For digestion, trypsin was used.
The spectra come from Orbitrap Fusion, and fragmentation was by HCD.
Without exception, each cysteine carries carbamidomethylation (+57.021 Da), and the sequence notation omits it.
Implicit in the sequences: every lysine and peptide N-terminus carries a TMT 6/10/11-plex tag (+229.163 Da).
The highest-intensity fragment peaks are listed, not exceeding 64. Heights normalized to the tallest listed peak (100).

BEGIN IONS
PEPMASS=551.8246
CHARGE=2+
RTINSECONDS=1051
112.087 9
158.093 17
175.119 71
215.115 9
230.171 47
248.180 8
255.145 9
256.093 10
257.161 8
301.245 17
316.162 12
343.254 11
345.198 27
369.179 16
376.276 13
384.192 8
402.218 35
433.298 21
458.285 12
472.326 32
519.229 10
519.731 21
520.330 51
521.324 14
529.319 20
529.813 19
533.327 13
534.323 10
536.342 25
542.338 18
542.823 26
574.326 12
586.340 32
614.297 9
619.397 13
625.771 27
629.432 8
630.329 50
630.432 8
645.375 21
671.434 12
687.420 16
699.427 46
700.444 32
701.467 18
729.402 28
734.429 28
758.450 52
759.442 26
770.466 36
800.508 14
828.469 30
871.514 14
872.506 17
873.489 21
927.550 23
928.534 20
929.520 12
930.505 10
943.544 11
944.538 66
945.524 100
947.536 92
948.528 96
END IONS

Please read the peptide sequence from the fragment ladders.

For the precursor at m/z 551.8246 in charge state 2+, the neutral mass is 1101.635 Da.

y-ion ladder, read starting at the C-terminus, from H2O plus a proton (19.018):
y1 175.119: +156.101 = R
y(n) 574.326: +399.207 = a gap, left open
y(n) 645.375: +71.049 = A
y(n) 758.450: +113.075 = L/I
Remaining mass between the last y ion and MH+: 344.19 = D with the terminal +229.16

Reading the b ions from the N-terminus, with a proton (1.007) as the start:
b1 345.198: +344.191 = D with the terminal +229.16
b2 458.285: +113.087 = L/I
b3 529.319: +71.034 = A
b4 586.340: +57.021 = G
b5 699.427: +113.087 = L/I
b6 770.466: +71.039 = A
b7 871.514: +101.048 = T
b8 928.534: +57.020 = G
From: last b ion; to: whole peptide (MH+ - H2O); difference: 156.10 = R

Answer: the peptide is DLAGLATGR, with calculated mass 1101.635 Da. Caveat: nothing in these steps tells L from I.

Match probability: 99%
Assigned peaks:
ion	m/z
y1	175.12
y6	574.33
y7	645.38
y8	758.45
b1	345.20
b2	458.29
b3	529.32
b4	586.34
b5	699.43
b6	770.47
b7	871.51
b8	928.53
y1-NH3	158.09
y2-NH3	215.12
y3-NH3	316.16
a5	671.43
prec-H2O²⁺	542.82
imm. R-NH3	112.09
intact tag	230.17